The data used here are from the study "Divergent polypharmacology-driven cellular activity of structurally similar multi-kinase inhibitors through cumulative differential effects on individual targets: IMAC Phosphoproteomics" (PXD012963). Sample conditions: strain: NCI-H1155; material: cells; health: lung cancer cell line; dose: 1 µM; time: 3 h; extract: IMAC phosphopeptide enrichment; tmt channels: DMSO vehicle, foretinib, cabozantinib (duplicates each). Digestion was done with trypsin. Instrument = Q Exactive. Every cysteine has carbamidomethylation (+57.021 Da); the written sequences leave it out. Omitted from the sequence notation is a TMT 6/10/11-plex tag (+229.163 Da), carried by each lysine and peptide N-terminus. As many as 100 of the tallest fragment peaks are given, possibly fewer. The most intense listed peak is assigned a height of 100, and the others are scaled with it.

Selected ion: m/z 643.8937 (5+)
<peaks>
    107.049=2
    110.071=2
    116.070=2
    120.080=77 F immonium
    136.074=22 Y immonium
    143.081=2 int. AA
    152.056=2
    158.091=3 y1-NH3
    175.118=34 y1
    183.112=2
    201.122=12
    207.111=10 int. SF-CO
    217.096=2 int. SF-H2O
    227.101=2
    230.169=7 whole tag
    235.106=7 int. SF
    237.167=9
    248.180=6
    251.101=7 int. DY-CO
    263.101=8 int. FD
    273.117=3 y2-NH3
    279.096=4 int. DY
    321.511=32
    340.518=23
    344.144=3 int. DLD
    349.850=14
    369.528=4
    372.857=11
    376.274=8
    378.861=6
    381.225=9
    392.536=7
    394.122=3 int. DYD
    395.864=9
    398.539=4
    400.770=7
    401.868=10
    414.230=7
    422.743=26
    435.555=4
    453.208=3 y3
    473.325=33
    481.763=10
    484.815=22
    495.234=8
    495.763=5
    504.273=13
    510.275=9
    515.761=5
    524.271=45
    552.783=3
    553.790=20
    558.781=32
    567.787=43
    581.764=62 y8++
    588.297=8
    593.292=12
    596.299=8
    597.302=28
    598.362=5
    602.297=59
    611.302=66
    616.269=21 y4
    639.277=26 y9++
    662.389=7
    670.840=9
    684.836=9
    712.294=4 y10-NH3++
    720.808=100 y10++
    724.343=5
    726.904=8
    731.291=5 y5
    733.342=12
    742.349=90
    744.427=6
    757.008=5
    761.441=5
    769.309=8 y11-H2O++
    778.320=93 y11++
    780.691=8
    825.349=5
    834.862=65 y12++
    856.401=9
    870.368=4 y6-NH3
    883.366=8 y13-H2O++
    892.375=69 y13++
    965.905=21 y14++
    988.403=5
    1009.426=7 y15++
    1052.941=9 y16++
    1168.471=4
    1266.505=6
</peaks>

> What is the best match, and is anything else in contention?
RSAAEM(ox)YGSSFDLDYDFQRDYYDR [confident]

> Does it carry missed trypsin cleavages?
The number of missed sites is 2: after R1 and R19.